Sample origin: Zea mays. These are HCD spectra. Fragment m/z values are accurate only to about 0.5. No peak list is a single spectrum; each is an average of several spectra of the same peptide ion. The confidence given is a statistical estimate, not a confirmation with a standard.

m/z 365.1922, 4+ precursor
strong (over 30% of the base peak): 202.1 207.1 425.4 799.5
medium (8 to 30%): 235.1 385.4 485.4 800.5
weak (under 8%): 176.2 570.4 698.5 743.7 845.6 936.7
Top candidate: GMAYVHGLGFIHR (very likely, 90%)
Mods: none; Elemental formula: C67H100N20O15S; Intensity explained: 42%; Bonds covered: 3 of 12
Matched peaks: y3 425.4; b7-H2O 698.5; y7 799.5; y7 13C 800.5; y8 936.7